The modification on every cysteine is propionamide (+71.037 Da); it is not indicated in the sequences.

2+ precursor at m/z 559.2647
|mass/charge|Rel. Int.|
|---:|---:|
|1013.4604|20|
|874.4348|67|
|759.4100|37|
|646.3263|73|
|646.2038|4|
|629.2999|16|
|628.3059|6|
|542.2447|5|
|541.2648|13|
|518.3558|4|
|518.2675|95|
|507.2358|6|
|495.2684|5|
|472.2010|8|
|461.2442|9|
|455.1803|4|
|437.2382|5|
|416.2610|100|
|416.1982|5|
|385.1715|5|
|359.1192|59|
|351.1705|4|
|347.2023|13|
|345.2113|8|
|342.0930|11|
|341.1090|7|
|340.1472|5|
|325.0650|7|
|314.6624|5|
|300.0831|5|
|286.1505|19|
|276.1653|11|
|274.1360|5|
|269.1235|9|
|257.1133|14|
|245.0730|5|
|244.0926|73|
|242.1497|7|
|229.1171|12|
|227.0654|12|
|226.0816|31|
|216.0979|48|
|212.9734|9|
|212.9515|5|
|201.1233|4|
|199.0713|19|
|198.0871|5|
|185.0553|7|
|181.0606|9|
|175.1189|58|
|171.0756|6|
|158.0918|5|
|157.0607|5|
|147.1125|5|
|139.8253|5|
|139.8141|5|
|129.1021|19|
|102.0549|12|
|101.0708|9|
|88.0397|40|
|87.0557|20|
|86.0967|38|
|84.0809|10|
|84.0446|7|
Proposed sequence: NEDLQGNATR, probability 0.99
Modified residues: none
Formula: C43H72N16O19
Theoretical neutral mass: 1116.5160 Da
Cleavages seen: 8 of 9
Source protein: Ethanolamine-phosphate phospho-lyase (ETNPPL, Q5E9S4)
Protein's organism: Bos taurus
Measured neutral mass: 1116.515 Da
What each peak is:
  175.1189 y1 +R
  276.1653 y2 +T
  347.2023 y3 +A
  461.2442 y4 +N
  518.2675 y5 +G
  646.3263 y6 +Q
  759.4100 y7 +L
  874.4348 y8 +D
  244.0926 b2 +NE
  359.1192 b3 +D
  472.2010 b4 +L
  158.0918 y1-NH3
  629.2999 y6-NH3
  314.6624 y6-H2O^2+
  226.0816 b2-H2O
  227.0654 b2-NH3
  341.1090 b3-H2O
  342.0930 b3-NH3
  455.1803 b4-NH3
  87.0557 a1
  216.0979 a2
  201.1233 int(DL-CO)
  229.1171 int(DL)
  242.1497 int(LQ)
  84.0446 imm E-H2O
  86.0967 imm L/I
  88.0397 imm D
  101.0708 imm Q
  102.0549 imm E

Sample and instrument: The specimen is from Bos taurus. Sample details: strain: German Holstein; material: kidney cortex and medulla; medium: total mixed ration, 15% crude protein. Digestion enzyme: trypsin. Source instrument: Q Exactive HF.